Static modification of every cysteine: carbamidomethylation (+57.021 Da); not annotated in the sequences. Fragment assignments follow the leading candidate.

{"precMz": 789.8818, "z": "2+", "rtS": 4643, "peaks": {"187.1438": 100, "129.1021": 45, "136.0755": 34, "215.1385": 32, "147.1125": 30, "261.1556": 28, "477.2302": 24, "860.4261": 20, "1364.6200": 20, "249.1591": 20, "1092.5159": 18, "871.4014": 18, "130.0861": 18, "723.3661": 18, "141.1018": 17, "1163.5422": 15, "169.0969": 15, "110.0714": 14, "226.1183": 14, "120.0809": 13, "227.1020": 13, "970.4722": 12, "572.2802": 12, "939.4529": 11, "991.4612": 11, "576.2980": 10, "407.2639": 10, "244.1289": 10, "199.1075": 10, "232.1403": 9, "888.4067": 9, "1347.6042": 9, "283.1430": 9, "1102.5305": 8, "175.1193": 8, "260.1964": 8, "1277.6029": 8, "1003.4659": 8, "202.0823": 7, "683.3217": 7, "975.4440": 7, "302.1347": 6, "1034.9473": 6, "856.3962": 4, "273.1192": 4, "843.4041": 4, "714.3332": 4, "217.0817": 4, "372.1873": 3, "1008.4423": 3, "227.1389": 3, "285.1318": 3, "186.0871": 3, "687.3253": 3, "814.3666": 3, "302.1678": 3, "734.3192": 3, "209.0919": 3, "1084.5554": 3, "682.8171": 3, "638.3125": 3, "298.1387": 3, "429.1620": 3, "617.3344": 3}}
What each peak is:
imm(H)	110.07
imm(F)	120.08
y1-H2O	129.10
y1-NH3	130.09
y1	147.11
int(NA)	186.09
a2	187.14
int(SN)	202.08
b2	215.14
int(SE)	217.08
y2-NH3	244.13
y2	261.16
int(SNA)	273.12
int(HF)	285.13
b3	302.17
y3-H2O	372.19
y4	477.23
y5	576.30
y12^2	682.82
y6	723.37
y7-NH3	843.40
b8	856.40
y7	860.43
y8	991.46
b9	1003.47
y9	1092.52
b10	1102.53
y10	1163.54
y11	1277.60
y12-NH3	1347.60
y12	1364.62
Call: TLSNATMHFVSENK
ID confidence: 0.99
Mods: none; Chemical formula: C67H107N19O23S; Calculated monoisotopic mass: 1577.7508 Da; Cleavages seen: 11 of 13; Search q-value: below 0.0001; Residues the ladder does not order: T1-L2, S11-E12

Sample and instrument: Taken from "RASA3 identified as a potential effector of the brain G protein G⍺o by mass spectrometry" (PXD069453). This one is from Mus musculus. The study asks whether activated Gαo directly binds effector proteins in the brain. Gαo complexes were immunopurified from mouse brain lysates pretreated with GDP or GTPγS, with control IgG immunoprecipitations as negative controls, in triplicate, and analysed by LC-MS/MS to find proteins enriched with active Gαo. Cleavage enzyme: trypsin. What were the spectra measured on? Q Exactive Plus.